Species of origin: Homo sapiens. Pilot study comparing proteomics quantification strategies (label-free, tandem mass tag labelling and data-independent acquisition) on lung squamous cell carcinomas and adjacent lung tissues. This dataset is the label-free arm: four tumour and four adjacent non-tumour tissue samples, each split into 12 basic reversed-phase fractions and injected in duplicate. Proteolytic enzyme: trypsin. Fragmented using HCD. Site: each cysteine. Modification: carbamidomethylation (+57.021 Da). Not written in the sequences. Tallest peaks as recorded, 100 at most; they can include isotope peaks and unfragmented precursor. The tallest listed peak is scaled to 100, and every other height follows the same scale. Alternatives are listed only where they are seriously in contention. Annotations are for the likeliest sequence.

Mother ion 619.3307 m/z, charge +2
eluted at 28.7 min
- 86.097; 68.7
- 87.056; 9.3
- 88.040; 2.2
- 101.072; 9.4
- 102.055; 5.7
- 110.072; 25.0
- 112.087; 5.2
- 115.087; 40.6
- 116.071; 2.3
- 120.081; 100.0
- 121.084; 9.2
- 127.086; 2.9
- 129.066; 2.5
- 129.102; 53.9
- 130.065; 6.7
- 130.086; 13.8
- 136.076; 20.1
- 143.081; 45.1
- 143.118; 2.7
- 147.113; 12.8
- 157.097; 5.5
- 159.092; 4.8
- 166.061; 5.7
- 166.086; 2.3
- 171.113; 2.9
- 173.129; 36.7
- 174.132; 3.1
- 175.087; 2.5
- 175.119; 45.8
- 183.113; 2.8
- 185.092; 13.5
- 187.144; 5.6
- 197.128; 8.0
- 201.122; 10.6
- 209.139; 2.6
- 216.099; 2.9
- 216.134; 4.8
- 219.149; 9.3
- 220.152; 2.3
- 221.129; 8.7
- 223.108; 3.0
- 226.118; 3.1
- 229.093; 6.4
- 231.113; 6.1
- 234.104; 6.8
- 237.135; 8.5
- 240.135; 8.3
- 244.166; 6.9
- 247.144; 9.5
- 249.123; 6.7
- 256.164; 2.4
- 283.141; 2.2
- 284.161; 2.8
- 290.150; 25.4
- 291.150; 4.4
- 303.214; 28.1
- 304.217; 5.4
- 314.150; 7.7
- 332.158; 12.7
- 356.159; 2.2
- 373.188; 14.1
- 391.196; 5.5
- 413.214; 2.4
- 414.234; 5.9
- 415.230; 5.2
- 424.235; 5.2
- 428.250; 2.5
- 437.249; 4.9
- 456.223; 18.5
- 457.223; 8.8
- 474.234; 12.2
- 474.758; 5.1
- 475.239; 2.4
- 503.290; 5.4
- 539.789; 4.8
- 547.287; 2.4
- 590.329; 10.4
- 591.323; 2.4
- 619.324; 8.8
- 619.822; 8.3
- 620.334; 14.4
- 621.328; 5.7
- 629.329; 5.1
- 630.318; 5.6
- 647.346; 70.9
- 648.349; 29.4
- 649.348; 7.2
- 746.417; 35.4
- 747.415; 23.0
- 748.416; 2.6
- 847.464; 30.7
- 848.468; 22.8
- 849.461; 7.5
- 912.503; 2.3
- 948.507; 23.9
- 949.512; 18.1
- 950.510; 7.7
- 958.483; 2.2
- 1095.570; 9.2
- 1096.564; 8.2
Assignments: y1 (175.119); y2 (303.214); y4 (503.290); y5 (590.329); y6 (647.346); y7 (746.417); y8 (847.464); y8++ (424.235); y9 (948.507); y9++ (474.758); y10 (1095.570); b1 (143.081); b2 (290.150); b3 (391.196); y3-NH3 (415.230); y6-H2O (629.329); b3-H2O (373.188); b4-H2O (474.234); b6-H2O (630.318); a1 (115.087); int(VG-CO) (129.102); int(VG) (157.097); int(TV-CO) (173.129); int(TV-H2O) (183.113); int(TV) (201.122); int(GSA) (216.099); int(FT-CO) (221.129); int(FT-H2O) (231.113); int(FT) (249.123); imm. E (102.055); imm. R-NH3 (112.087); imm. F (120.081); imm. F M+1 (121.084); int(TV-CO) M+1 (174.132); b2 M+1 (291.150); y2 M+1 (304.217); b4-H2O M+1 (475.239); y6 M+1 (648.349); y6 M+2 (649.348); y7 M+1 (747.415); y7 M+2 (748.416); y8 M+1 (848.468); y9 M+1 (949.512); y9 M+2 (950.510); y10 M+1 (1096.564)
Peptide: (+43.01)-VFTTVGSAEKR - confident
Error: +0.5 ppm; Taxon: Homo sapiens; Observed mass: 1236.647 Da; Order not fixed by the main ion series: A8-E9